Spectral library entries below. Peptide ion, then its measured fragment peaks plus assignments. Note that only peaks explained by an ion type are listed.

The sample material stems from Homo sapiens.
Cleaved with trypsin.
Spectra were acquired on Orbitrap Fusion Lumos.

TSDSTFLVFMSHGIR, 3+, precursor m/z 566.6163
110.0718:24[imm(H)]  120.0814:100[imm(F)]
161.0929:49[a(2)]  171.0773:11[b(2)-H2O]
175.1193:22[y(1)]  189.0876:24[b(2)]
233.1661:11[FL-CO internal]  261.1584:13[FL internal]
286.1064:21[b(3)-H2O]  424.2158:14[y(7)^2]
473.7503:12[y(8)^2]  482.2787:16[y(4)]
569.3190:23[y(5)]  700.3574:36[y(6)]
847.4247:81[y(7)]  946.4963:43[y(8)]
1059.5856:23[y(9)]  1206.6497:10[y(10)]
Confidence: 99%